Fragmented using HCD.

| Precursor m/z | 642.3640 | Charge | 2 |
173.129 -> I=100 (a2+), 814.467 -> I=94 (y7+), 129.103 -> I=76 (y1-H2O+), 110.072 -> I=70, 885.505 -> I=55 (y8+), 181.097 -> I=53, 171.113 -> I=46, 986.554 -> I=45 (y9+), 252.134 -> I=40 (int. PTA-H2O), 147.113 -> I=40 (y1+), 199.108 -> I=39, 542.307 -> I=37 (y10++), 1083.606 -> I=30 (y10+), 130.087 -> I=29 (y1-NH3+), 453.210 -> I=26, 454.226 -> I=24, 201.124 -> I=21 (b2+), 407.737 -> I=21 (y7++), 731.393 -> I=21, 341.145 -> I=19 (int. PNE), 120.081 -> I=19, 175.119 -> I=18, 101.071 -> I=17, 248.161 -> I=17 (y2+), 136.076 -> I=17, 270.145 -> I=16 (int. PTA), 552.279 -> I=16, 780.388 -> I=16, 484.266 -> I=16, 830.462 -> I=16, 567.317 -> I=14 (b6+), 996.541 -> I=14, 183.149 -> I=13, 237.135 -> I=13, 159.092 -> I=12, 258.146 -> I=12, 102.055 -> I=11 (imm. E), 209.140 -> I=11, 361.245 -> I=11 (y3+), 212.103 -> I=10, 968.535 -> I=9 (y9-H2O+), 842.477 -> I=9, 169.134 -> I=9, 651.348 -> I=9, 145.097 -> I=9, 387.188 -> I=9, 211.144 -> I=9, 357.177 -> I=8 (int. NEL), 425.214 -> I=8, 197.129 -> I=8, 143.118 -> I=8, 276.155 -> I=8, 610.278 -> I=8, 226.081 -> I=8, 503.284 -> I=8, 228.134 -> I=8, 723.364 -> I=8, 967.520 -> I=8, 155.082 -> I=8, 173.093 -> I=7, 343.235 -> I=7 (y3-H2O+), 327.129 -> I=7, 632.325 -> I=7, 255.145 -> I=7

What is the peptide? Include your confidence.
SLPTAPNELLTK [99%]

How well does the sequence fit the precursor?
Since the calculated m/z is 642.3639, the error works out to +0.1 ppm.

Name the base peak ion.
What appears at m/z 173.129 is a2+, namely the first 2 residues (SL), charge 1+, minus CO.

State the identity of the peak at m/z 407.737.
At m/z 407.737: y7++, corresponding to the last 7 residues (PNELLTK), charge 2+.